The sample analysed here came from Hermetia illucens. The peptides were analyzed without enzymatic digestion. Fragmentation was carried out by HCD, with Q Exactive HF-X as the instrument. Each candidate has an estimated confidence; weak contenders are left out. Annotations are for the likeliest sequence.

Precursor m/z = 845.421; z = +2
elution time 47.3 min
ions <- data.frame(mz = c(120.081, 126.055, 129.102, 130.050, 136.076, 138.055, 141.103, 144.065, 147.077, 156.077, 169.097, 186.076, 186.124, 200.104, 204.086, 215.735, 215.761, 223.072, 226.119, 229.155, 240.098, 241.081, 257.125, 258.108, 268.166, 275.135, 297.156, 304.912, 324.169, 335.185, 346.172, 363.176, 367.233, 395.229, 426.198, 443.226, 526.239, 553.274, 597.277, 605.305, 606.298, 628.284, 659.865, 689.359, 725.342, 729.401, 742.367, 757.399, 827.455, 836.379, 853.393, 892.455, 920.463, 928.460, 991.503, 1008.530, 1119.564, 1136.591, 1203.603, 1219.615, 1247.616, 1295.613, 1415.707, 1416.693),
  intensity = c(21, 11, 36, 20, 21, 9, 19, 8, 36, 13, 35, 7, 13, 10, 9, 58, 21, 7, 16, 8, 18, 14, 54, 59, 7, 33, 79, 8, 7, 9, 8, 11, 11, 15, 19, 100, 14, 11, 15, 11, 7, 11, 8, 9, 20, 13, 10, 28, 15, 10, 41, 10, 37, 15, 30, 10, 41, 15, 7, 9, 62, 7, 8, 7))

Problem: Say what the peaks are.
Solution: [(130.050, "y1-17"), (136.076, "immonium Y"), (141.103, "internal PA-28"), (147.077, "y1"), (169.097, "internal PA"), (200.104, "internal AQ"), (226.119, "internal PQ"), (257.125, "y2-18"), (258.108, "y2-17"), (275.135, "y2"), (297.156, "internal QPA"), (346.172, "y3"), (363.176, "internal PQH"), (367.233, "a4"), (395.229, "b4"), (426.198, "y4-17"), (443.226, "y4"), (526.239, "internal PQHY"), (597.277, "internal PQHYA"), (725.342, "internal PQHYAQ"), (729.401, "a7"), (757.399, "b7"), (920.463, "b8"), (991.503, "b9"), (1119.564, "b10"), (1219.615, "a11"), (1247.616, "b11"), (1295.613, "y11"), (1415.707, "b13")]

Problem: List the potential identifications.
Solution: (pyro)-QVALPQHYAQQPAQQ
Posterior probability: 99%
Next best: none found

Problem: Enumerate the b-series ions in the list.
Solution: b4, b7, b8, b9, b10, b11 and b13.

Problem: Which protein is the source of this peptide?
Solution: Uncharacterized protein (HERILL_LOCUS13034, A0A7R8V1P6), residues 74 to 88.

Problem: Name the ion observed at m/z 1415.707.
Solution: The identity of the m/z 1415.707 peak is b13: the first 13 residues (QVALPQHYAQQPA), charge 1+.

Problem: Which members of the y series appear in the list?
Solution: y1, y2, y3, y4 and y11.